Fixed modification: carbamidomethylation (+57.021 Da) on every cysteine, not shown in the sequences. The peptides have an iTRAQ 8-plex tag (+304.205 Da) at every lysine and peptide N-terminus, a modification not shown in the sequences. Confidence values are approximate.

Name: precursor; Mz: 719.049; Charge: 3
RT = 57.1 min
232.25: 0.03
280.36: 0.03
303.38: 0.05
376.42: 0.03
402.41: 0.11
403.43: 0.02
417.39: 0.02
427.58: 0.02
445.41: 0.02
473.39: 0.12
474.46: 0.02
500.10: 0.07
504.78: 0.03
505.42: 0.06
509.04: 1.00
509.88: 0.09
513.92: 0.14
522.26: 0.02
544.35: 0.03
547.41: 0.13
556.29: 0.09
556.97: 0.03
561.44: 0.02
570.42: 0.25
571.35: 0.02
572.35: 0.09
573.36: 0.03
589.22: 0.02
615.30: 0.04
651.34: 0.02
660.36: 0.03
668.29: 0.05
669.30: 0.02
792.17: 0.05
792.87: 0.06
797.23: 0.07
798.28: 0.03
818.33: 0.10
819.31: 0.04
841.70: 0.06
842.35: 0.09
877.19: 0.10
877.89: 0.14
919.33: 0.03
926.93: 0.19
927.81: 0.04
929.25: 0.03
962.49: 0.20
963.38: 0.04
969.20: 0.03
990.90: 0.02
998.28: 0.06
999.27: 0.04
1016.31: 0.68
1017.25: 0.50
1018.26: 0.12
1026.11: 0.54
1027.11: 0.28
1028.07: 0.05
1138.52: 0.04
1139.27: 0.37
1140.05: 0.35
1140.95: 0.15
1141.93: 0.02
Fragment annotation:
- y5, 473.39
- y5 M+1, 474.46
- y10^2, 509.04
- b7^2, 513.92
- y11-H2O^2, 556.29
- b8^2, 570.42
- y6, 572.35
- y6 M+1, 573.36
- b10-H2O^2, 660.36
- b3, 668.29
- b3 M+1, 669.30
- b4, 797.23
- b4 M+1, 798.28
- y8, 818.33
- y8 M+1, 819.31
- b13^2, 842.35
- b14^2, 877.89
- y9, 919.33
- b15^2, 926.93
- b16^2, 962.49
- b6, 969.20
- y10, 1016.31
- y10 M+1, 1017.25
- b7, 1026.11
- b7 M+1, 1027.11
- b8, 1139.27
Candidates:
* AEYEGDGIPTVFVAVAGR: 99%
Modified residues: only the fixed ones
Calculated mass: 2154.1264 Da
Intensity explained: 70%
Bonds covered: 12 of 17
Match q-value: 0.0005
Neutral mass: 2154.125 Da

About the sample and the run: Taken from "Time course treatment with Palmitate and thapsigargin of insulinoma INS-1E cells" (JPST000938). Sample from Rattus rattus. Sample conditions: material: INS-1E insulinoma cells; strain: INS-1E. Peptides were generated by digestion with trypsin. Acquisition: CID on LTQ Orbitrap Velos. Fragment tolerance: 0.5 m/z.